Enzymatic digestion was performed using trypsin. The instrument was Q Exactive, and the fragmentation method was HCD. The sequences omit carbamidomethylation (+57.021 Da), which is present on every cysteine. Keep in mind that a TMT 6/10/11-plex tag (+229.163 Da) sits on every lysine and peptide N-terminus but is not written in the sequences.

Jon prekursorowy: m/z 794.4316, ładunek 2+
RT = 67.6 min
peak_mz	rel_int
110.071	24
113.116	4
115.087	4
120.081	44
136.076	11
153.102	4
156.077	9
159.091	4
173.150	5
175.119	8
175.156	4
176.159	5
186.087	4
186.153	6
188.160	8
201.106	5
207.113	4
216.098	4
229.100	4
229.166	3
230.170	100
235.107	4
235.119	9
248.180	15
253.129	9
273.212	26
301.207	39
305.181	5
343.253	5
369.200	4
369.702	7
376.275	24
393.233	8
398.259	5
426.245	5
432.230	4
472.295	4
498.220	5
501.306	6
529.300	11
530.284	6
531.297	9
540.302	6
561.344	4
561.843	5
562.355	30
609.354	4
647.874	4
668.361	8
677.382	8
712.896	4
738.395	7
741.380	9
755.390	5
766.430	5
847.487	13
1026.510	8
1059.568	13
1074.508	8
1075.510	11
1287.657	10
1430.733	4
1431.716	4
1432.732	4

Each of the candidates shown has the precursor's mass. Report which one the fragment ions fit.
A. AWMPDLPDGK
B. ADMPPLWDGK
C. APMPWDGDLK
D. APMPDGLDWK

D, peptide APMPDGLDWK. b and y ions matched: 3 for A, 5 for B, 7 for C and 12 for D.

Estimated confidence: confident, 99%
Annotation: immonium W = 159.091, intact tag = 230.170, a1 = 273.212, b1 = 301.207, y1 = 376.275, b2 = 398.259, internal PDGLD = 498.220, a3 = 501.306, b3 = 529.300, y7++ = 530.284, y2 = 562.355, y3 = 677.382, b5 = 741.380, y5 = 847.487, b8 = 1026.510, y7 = 1059.568, y9 = 1287.657